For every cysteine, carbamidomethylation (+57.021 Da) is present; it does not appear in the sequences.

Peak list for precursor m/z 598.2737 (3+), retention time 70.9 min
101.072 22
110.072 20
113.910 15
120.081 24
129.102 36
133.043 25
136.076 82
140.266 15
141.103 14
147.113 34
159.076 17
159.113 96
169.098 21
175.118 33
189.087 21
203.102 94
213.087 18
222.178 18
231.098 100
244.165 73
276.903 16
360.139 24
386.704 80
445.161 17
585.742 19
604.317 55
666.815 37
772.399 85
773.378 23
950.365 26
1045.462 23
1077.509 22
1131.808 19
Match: TEETPSAPDAPAVTCPK and a sodium ion in place of a proton (+21.982 Da), position not fixed by the fragments
Estimated probability: 90%
Other candidates: nothing close
Fragment annotation: 129.102 y1-H2O, 133.043 Imm-C(cam), 141.103 int. AP-CO, 147.113 y1, 159.076 int. SA, 169.098 int. AP, 203.102 a2, 213.087 b2-H2O, 231.098 b2, 244.165 y2, 360.139 b3, 386.704 y7++, 604.317 y5, 666.815 y13++, 772.399 y7, 950.365 b9, 1077.509 y10

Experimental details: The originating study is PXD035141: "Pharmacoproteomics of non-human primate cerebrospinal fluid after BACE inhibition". Sample: Macaca mulatta. Sample details: material: cerebrospinal fluid. Protease: trypsin. These are HCD spectra acquired on Q Exactive.